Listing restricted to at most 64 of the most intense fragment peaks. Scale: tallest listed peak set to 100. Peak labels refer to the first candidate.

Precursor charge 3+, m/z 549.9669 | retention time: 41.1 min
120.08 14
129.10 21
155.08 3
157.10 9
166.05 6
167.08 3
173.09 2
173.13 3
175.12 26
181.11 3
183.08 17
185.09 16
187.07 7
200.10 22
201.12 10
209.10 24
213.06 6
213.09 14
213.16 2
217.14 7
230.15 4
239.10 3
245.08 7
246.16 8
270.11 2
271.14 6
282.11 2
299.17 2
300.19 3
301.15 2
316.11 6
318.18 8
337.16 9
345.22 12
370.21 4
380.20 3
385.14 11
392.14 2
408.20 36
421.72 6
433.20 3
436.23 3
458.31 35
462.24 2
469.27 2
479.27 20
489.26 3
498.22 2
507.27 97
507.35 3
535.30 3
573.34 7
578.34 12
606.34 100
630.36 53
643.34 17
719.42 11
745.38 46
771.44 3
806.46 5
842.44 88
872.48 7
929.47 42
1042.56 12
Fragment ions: y1+ +R at 175.12; y2+ +A at 246.16; y3+ +V at 345.22; y4+ +I at 458.31; y5+ +D at 573.34; y6+ +G at 630.36; y7+ +D at 745.38; y8+ +P at 842.44; y8++ at 421.72; y9+ +S at 929.47; y10+ +L at 1042.56; b2+ +HA at 209.10; b4+ +GA at 337.16; b5+ +A at 408.20; b6+ +V at 507.27; b7+ +V at 606.34; b8+ +L at 719.42; b9+ +S at 806.46; b6-H2O+ at 489.26; a2+ at 181.11; a5+ at 380.20; a6+ at 479.27; a7+ at 578.34; int SP-CO at 157.10; int SP-H2O at 167.08; int LS-CO at 173.13; int SP at 185.09; int AGA at 200.10; int LS at 201.12; int PD at 213.09; int VL at 213.16; int PDG at 270.11; int AGAA at 271.14; int GAAV at 299.17; int VLS at 300.19; int PDGD at 385.14; int PDGDI at 498.22
Likeliest peptide: HAGAAVVLSPDGDIVAR, probability 0.99
Modifications: none | Calculated monoisotopic mass: 1646.8740 Da | Precursor mass error: +2.9 ppm | Intensity explained: 82% | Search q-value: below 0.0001 | Residues whose order the peaks leave open: H1-A2, G3-A4

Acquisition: In terms of species, the sample is from Microbacterium sp. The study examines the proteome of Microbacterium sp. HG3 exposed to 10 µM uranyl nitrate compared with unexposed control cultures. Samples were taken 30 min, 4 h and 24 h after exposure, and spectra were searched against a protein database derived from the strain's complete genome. Sample conditions: strain: HG3. Proteolysis: trypsin. The instrument used was Q Exactive HF.